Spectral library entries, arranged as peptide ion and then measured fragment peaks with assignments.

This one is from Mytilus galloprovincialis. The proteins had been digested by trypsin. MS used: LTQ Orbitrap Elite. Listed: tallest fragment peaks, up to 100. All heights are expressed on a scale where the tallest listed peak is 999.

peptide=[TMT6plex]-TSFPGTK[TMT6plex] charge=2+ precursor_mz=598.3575
110.071 | 25
120.081 | 22 imm(F)
132.141 | 14
155.082 | 14
155.126 | 11
173.150 | 63
175.157 | 12
186.153 | 44
188.160 | 39
207.113 | 15
229.186 | 51
230.170 | 464 intact tag
248.181 | 39
251.248 | 423
253.242 | 386
253.254 | 999
256.129 | 13 PGT internal
257.255 | 479
259.262 | 342
259.274 | 139
261.268 | 484
287.192 | 24
303.223 | 63 a(1)
329.275 | 62
331.218 | 96 b(1)
351.311 | 21
374.223 | 10
376.276 | 101 y(1)
380.225 | 14
390.255 | 71 a(2)
392.261 | 14
400.239 | 33 b(2)-H2O
402.235 | 15
418.250 | 204 b(2)
473.271 | 32
477.280 | 49
477.323 | 49 y(2)
493.298 | 11
519.312 | 15
534.345 | 65 y(3)
535.306 | 14
537.323 | 189 a(3)
547.309 | 26 b(3)-H2O
565.318 | 155 b(3)
613.388 | 13 y(4)-H2O
631.398 | 452 y(4)
634.377 | 11
719.389 | 19 b(5)
778.466 | 65 y(5)
792.444 | 24 a(6)
820.436 | 10 b(6)
838.446 | 23
865.498 | 52 y(6)
944.701 | 10
951.554 | 23
966.545 | 46
994.381 | 11
1023.573 | 13
1037.582 | 83
1040.589 | 101
1195.708 | 135 precursor
Estimated probability: 0.99

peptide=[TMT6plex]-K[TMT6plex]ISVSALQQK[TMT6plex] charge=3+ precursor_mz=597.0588
101.071 | 23 imm(Q)
110.072 | 62
136.077 | 13
159.093 | 11
173.150 | 22
175.120 | 13
176.161 | 12
186.154 | 31
188.161 | 19
230.172 | 374 intact tag
239.155 | 17
248.182 | 124
251.249 | 392
253.243 | 351
253.256 | 999
257.257 | 429
258.146 | 11 VSA internal
259.263 | 315
259.276 | 143
261.270 | 369
272.162 | 12 SAL internal
311.240 | 11
315.254 | 11
330.272 | 18
331.256 | 10
350.761 | 17 b(2)++
372.283 | 12
376.278 | 153 y(1)
377.242 | 11
380.281 | 36
429.307 | 17
431.305 | 11
441.314 | 10
443.309 | 11
445.789 | 15
461.249 | 20
465.334 | 15
478.323 | 35 b(5)-H2O++
486.326 | 17 y(2)-H2O
504.337 | 157 y(2)
546.396 | 11
559.435 | 66 a(1)
575.373 | 12
587.432 | 117 b(1)
587.899 | 10
614.383 | 16 y(3)-H2O
615.369 | 86 y(3)-NH3
629.417 | 13
632.396 | 104 y(3)
659.370 | 12
672.517 | 78 a(2)
700.512 | 18 b(2)
704.501 | 15
745.479 | 47 y(4)
769.533 | 11 b(3)-H2O
787.550 | 188 b(3)
816.521 | 73 y(5)
858.618 | 165 a(4)
863.618 | 18
865.617 | 39
886.610 | 95 b(4)
890.561 | 21
903.552 | 59 y(6)
945.648 | 79
955.636 | 11 b(5)-H2O
973.652 | 231 b(5)
974.642 | 23
1016.678 | 102
1025.668 | 31
1036.604 | 12
1038.619 | 16
1044.686 | 162 b(6)
1089.641 | 20 y(8)
1120.062 | 10
1157.762 | 57 b(7)
1436.238 | 11
1480.900 | 41
1635.024 | 63
1651.681 | 10
Estimated probability: 0.99

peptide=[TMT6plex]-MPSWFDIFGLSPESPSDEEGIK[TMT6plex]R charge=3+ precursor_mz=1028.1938
120.081 | 239 imm(F)
157.097 | 57 PS-CO internal
159.092 | 169 imm(W)
173.151 | 30
175.119 | 102 y(1)
176.160 | 55
185.093 | 60 PS internal
188.160 | 42
201.677 | 28
205.098 | 26 FG internal
227.103 | 78 PE internal
230.170 | 460 intact tag
253.242 | 194
253.254 | 126
255.248 | 295
255.261 | 233
259.262 | 153
259.275 | 209
263.104 | 58 FD internal
274.119 | 39 SW internal
296.124 | 40 SPE-H2O internal
314.136 | 40 SPE internal
333.217 | 184 a(1)
353.161 | 61 PSW-H2O internal
360.208 | 30
361.211 | 255 b(1)
371.172 | 79 PSW internal
410.947 | 29
432.155 | 46
438.193 | 26
449.179 | 45 WFD internal
515.349 | 36 y(2)-NH3
515.386 | 30
517.717 | 28
524.624 | 25
540.176 | 27
545.296 | 169 b(3)
590.024 | 26
630.344 | 44 y(9)++
633.268 | 160 PSWFD internal
651.881 | 27
702.482 | 82 y(4)
703.380 | 108 a(4)
713.362 | 37 b(4)-H2O
722.558 | 28
731.376 | 292 b(4)
733.321 | 28
777.732 | 27
787.921 | 29
791.681 | 26
808.980 | 29
811.416 | 31
814.495 | 53 y(5)-NH3
827.089 | 32
831.521 | 44 y(5)
839.989 | 30
864.920 | 31
869.002 | 27
876.824 | 32
892.388 | 36
899.345 | 34
923.633 | 28
937.351 | 41
940.902 | 36
960.566 | 200 y(6)
966.458 | 36
993.472 | 999 b(6)
1076.780 | 34
1081.654 | 35
1103.577 | 32
1106.548 | 109 b(7)
1138.697 | 32
1152.977 | 37
1162.621 | 50 y(8)
1242.652 | 63 y(9)-NH3
1253.607 | 55 b(8)
1259.676 | 211 y(9)
1290.200 | 41
1310.635 | 106 b(9)
1311.622 | 73
1312.641 | 39
1346.690 | 80 y(10)
1363.613 | 29
1369.532 | 38
1409.030 | 42
1437.605 | 55
1473.330 | 40
1485.690 | 40
1504.978 | 36
1545.547 | 37
1572.807 | 247 y(12)
1574.799 | 55
1659.824 | 196 y(13)
1700.072 | 43
1781.815 | 44
1834.415 | 47
1870.563 | 41
1959.976 | 45 y(16)-NH3
1976.983 | 81 y(16)
1988.221 | 49
Estimated probability: 0.99

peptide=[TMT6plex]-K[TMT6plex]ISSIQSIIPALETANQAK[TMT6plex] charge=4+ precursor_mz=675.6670
101.071 | 35 imm(Q)
102.055 | 26 imm(E)
104.904 | 18
120.081 | 21
132.077 | 22
141.103 | 124 PA-CO internal
145.098 | 35
169.098 | 276 PA internal
173.129 | 16
176.160 | 16
185.130 | 27 AL internal
186.088 | 18 AN internal
188.161 | 19
198.089 | 27
199.708 | 17
211.145 | 30 IP internal
213.088 | 36
230.172 | 157 intact tag
235.073 | 19
243.111 | 18 NQ internal
243.135 | 24 LE internal
248.183 | 25
253.243 | 134
253.256 | 114
254.187 | 24
255.250 | 223
255.262 | 156
257.269 | 110
259.276 | 176
282.183 | 115 IPA internal
326.172 | 32
376.278 | 313 y(1)
394.279 | 20 b(3)++
411.226 | 55 PALE internal
434.040 | 18
447.316 | 385 y(2)
490.389 | 18
494.336 | 47 b(5)++
494.848 | 16
524.921 | 17
526.483 | 17
544.369 | 36
558.868 | 20
575.376 | 94 y(3)
584.226 | 17
585.356 | 18
587.432 | 34 b(1)
601.380 | 44
623.354 | 20
636.380 | 21
650.412 | 21
672.393 | 66 y(4)-NH3
689.419 | 191 y(4)
717.656 | 20
743.430 | 34 y(5)-NH3
760.457 | 86 y(5)
763.533 | 20
816.897 | 21
847.833 | 26
861.501 | 42 y(6)
863.498 | 26
869.839 | 22
874.576 | 117 b(4)
944.635 | 21
959.668 | 64 a(5)
962.013 | 23
972.526 | 31
976.462 | 22
987.668 | 69 b(5)
989.158 | 23
993.472 | 22
1012.782 | 21
1042.725 | 22
1047.598 | 21
1103.522 | 29
1115.716 | 477 b(6)
1174.759 | 74 a(7)
1184.743 | 415 b(7)-H2O
1187.557 | 22
1202.754 | 999 b(7)
1230.520 | 22
1258.474 | 24
1287.848 | 165
1297.838 | 156 b(8)-H2O
1308.422 | 24
1315.830 | 462
1350.692 | 25
1388.142 | 32
1401.059 | 24
1402.766 | 22
1428.928 | 292 b(9)
1429.909 | 26
1487.916 | 28
1536.596 | 27
1657.292 | 26
1777.326 | 28
1796.816 | 29
1887.250 | 30
1892.632 | 29
1996.794 | 34
Estimated probability: 0.99